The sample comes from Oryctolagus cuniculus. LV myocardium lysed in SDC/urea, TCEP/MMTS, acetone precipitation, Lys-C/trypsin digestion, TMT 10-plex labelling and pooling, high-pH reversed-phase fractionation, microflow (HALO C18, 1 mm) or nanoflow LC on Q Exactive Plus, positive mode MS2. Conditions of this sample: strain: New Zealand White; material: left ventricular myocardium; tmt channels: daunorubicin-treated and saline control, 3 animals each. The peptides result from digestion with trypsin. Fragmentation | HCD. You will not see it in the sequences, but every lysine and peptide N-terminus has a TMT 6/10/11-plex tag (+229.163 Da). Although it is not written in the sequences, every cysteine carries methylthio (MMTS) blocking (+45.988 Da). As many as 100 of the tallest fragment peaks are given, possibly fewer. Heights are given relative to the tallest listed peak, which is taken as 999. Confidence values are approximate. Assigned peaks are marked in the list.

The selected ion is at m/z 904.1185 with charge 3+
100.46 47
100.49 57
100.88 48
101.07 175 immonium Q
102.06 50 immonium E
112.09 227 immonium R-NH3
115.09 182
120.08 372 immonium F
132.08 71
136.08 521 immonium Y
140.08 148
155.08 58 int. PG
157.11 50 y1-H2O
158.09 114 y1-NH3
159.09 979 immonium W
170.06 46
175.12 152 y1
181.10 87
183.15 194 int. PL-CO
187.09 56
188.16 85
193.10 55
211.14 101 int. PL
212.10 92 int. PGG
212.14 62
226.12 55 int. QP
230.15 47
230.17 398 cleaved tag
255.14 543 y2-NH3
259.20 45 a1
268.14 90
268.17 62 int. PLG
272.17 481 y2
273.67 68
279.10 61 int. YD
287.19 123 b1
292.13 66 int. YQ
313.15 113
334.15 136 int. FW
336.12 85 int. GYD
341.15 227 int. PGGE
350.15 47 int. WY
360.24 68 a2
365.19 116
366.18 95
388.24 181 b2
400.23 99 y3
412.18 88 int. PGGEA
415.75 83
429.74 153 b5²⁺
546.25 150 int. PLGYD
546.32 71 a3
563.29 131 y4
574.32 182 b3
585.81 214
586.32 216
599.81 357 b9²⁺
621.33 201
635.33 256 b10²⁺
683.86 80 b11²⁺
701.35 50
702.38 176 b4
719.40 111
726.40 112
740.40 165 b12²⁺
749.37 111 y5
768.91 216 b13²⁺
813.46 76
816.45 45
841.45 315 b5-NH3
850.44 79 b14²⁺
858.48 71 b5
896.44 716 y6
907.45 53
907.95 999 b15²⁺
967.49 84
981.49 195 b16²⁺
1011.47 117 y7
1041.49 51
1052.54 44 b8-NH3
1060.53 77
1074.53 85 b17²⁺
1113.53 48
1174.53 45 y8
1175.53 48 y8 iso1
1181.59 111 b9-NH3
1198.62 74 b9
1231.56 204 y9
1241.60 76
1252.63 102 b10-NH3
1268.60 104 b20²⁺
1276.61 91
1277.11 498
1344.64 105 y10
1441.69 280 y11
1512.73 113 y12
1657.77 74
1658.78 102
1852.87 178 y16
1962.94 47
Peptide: GTWQRPGGEAPLGYDFWYQPR (secure)
Elemental formula: C124[13C]4H177N32[15N]O33
Monoisotopic mass: 2709.3291 Da
Error: +1.7 ppm
Precursor neutral mass: 2709.334 Da